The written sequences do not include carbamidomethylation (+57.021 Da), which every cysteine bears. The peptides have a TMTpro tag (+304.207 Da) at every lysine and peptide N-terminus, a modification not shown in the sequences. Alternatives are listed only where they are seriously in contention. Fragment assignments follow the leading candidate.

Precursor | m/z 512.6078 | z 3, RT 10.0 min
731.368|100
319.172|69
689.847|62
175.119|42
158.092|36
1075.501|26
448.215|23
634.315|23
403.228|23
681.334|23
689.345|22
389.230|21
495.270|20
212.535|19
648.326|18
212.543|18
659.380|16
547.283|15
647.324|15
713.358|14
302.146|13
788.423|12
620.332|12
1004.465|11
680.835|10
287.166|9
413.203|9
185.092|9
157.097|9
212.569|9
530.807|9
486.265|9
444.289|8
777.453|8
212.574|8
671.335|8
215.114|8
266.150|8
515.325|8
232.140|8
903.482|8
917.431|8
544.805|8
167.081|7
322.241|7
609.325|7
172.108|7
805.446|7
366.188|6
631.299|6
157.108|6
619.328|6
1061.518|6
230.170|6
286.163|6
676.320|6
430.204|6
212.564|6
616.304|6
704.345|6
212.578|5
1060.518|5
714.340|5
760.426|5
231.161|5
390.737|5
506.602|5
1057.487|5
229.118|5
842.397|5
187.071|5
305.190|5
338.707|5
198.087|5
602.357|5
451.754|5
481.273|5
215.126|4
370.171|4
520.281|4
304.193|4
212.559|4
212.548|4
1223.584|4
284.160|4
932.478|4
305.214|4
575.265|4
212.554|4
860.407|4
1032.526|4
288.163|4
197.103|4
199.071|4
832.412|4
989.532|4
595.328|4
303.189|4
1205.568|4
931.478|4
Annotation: 731.368 is y7+, 319.172 is y3+, 175.119 is y1+, 158.092 is y1-NH3+, 1075.501 is y11+, 448.215 is y4+, 634.315 is y6+, 403.228 is b5++, 495.270 is b7++, 659.380 is b4-NH3+, 547.283 is y5+, 713.358 is y7-H2O+, 302.146 is y3-NH3+, 788.423 is b5-NH3+, 1004.465 is y10+, 413.203 is internal EPSV, 185.092 is internal PS, 157.097 is internal PS-CO, 486.265 is b7-H2O++, 777.453 is a5+, 215.114 is y2-NH3+, 266.150 is internal PSV-H2O, 515.325 is b2-NH3+, 232.140 is y2+, 917.431 is y9+, 544.805 is b8++, 167.081 is internal PS-H2O, 609.325 is b9++, 805.446 is b5+, 366.188 is y7++, 157.108 is y1-H2O+, 430.204 is y4-H2O+, 616.304 is y6-H2O+, 714.340 is y7-NH3+, 231.161 is b1++, 506.602 is parent-H2O+++, 1057.487 is y11-H2O+, 229.118 is internal VE, 842.397 is y8-H2O+, 187.071 is internal GE, 338.707 is b4++, 602.357 is b3-NH3+, 451.754 is b6++, 284.160 is internal PSV, 305.214 is whole tag, 860.407 is y8+, 989.532 is b7+
Rank 1: RASGEPSVESGR (0.99)
PTMs: only the fixed ones
Elemental formula: C56[13C]7H107N19[15N]2O23
Calculated mass: 1534.8024 Da
From protein: Dihydropyrimidinase-related protein 2 (Dpysl2, A0A8I6ANE0)
Residues: 84-95
Protein's organism: Rattus norvegicus
Observed mass: 1534.802 Da
Residues the ladder does not order: none

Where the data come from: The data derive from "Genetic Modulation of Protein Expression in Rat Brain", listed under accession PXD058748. The sample derives from Rattus norvegicus. Sample details: material: whole brain. Proteins were digested with trypsin. Which instrument and fragmentation? Orbitrap Fusion and HCD.